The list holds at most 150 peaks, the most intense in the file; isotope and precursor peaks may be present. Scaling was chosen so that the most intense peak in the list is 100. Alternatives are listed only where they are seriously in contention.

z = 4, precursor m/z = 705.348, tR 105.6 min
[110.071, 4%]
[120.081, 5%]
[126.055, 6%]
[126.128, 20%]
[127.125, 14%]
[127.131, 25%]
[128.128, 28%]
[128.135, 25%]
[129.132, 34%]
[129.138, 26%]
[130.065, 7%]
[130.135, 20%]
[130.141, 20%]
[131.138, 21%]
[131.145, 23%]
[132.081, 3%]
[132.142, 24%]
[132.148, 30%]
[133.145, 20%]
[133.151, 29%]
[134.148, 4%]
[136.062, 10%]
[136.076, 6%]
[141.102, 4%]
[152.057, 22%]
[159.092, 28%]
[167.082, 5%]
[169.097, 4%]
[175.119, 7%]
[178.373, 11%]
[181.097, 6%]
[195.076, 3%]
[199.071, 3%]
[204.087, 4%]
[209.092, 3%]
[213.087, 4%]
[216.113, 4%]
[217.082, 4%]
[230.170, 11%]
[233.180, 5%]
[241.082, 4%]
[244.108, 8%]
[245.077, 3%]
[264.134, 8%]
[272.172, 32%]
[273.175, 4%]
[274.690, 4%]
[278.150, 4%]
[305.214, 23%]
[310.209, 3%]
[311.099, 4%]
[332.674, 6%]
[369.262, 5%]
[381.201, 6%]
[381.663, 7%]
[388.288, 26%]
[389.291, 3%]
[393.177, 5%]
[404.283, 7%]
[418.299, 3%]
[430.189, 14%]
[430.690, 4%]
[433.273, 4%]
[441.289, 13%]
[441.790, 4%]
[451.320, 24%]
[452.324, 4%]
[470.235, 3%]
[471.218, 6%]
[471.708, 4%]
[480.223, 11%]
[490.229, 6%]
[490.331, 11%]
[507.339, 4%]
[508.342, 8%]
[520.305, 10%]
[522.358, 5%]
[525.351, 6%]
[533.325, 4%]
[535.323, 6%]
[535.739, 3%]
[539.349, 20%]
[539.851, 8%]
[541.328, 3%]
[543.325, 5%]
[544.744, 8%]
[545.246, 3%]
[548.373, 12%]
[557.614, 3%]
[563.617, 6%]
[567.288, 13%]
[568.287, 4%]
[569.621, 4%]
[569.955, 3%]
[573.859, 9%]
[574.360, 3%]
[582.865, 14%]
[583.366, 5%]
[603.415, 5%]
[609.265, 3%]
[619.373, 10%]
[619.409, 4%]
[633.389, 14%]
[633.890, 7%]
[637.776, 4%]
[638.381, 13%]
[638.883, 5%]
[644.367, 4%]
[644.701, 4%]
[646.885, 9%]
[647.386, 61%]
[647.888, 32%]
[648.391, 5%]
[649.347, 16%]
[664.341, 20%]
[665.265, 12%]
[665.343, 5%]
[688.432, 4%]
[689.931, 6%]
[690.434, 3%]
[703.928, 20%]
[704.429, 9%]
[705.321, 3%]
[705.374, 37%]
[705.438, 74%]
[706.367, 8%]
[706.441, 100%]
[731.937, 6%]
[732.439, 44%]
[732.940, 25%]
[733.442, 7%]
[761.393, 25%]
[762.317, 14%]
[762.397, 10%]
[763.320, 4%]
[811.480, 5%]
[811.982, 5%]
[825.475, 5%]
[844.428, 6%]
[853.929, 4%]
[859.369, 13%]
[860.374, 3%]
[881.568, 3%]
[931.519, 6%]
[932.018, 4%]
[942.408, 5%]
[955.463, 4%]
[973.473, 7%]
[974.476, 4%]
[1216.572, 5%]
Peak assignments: 647.386 b7++, 732.439 b9++, 129.132 tag reporter, 272.172 y2, 647.888 b7++ isotope, 132.148 tag reporter, 133.151 tag reporter, 159.092 immonium W, 128.128 tag reporter, 129.138 tag reporter, 761.393 y7-H3PO4, 732.940 b9++ isotope, 128.135 tag reporter, 127.131 tag reporter, 132.142 tag reporter, 305.214 intact tag, 131.145 tag reporter, 131.138 tag reporter, 130.135 tag reporter, 130.141 tag reporter, 133.145 tag reporter, 539.349 b5++, 664.341 y6-H3PO4, 126.128 tag reporter, 430.189 y7++, 582.865 b6++, 127.125 tag reporter, 762.317 y6, 441.289 b3++, 567.288 y5-H3PO4, 859.369 y7, 638.381 b7-H2O++, 665.265 y5, 762.397 y7-H3PO4 isotope, 573.859 b6-H2O++, 539.851 b5++ isotope, 244.108 internal-GW, 381.663 y6++, 175.119 y1, 733.442 b9++ 2nd isotope, 931.519 b12-H3PO4++, 381.201 y7-H3PO4++, 332.674 y6-H3PO4++, 825.475 b10++, 665.343 y6-H3PO4 isotope, 583.366 b6++ isotope, 648.391 b7++ 2nd isotope, 942.408 y8-H3PO4, 638.883 b7-H2O++ isotope, 369.262 b1++, 430.690 y7++ isotope, 217.082 internal-SE, 134.148 tag reporter, 568.287 y5-H3PO4 isotope, 763.320 y6 isotope, 216.113 internal-GW-CO, 441.790 b3++ isotope, 932.018 b12-H3PO4++ isotope, 273.175 y2 isotope, 471.708 y8-H3PO4++, 881.568 b3, 574.360 b6-H2O++ isotope, 860.374 y7 isotope, 199.071 internal-SE-H2O, 470.235 y4-H3PO4
Sequences that fit:
  [TMTpro]-K[TMTpro]GSPVSEIGWET[Phospho]PPPES[Phospho]PR, 0.99
Chemical formula: C107[13C]14H192N26[15N]4O42P2
Monoisotopic mass: 2817.3637 Da
Matched intensity: 56%
Bonds covered: 12 of 18
Protein: Beta-1-syntrophin (Sntb1, Q99L88)
Protein positions: 202-220
Organism: Mus musculus
Measured neutral mass: 2817.363 Da

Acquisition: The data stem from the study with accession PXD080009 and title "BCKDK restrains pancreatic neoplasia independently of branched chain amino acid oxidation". In terms of species, the sample is from Mus musculus. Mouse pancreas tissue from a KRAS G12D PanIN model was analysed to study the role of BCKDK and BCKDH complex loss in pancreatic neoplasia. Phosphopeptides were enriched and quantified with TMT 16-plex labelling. Sample conditions: material: pancreas tissue; extract: phosphopeptide enrichment (Fe-NTA). Digestion of the proteins employed trypsin. Instrument used: Orbitrap Fusion Lumos. Fragmentation used: HCD.